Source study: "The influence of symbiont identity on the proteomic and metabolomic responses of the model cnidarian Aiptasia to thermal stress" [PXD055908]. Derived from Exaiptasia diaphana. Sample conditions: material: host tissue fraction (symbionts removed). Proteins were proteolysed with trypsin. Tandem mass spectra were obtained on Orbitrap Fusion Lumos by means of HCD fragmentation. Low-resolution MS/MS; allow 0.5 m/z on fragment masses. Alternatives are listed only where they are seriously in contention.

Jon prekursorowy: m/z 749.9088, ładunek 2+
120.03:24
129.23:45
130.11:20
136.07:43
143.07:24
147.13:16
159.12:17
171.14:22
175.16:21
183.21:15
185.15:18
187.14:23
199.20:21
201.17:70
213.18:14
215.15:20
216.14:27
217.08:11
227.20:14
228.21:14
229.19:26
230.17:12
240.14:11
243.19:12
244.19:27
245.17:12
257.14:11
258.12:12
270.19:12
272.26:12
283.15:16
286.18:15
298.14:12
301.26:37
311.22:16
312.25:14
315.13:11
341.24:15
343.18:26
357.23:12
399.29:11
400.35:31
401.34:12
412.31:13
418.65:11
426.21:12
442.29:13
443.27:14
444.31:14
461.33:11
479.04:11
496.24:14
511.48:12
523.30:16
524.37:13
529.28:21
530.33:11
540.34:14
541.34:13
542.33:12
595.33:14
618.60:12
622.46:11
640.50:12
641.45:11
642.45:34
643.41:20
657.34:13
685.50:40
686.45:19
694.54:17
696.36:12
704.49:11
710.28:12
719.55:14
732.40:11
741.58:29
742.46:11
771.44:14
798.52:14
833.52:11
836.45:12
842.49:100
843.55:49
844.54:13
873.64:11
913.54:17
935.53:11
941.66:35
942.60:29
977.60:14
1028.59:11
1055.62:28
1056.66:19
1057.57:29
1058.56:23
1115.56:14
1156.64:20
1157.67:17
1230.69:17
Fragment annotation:
y1 +K 147.13
y2 +P 244.19
y3 +G 301.26
y4 +V 400.35
y5 +E 529.28
y6 +L 642.45
y8 +TV 842.49
y9 +V 941.66
y10 +N 1055.62
y11 +T 1156.64
b2 +DL 229.19
b3 +N 343.18
b4 +T 444.31
b6 +NV 657.34
y1-H2O 129.23
y2-NH3 227.20
b4-H2O 426.21
b5-H2O 540.34
a2 201.17
y4 isotope 401.34
y8 isotope 843.55
y10 isotope 1056.66
y11 isotope 1157.67
Best match: DLNTNVTVLEVGPK (prob. 0.99)
Modified residues: none; Molecular formula: C65H111N17O23; Error: -0.6 ppm; Bonds covered: 11 of 13; Protein: Major vault protein (A0A913WX96); Protein positions: 17-30; Species: Exaiptasia diaphana; Observed mass: 1497.803 Da; Order not fixed by the main ion series: D1-L2, T7-V8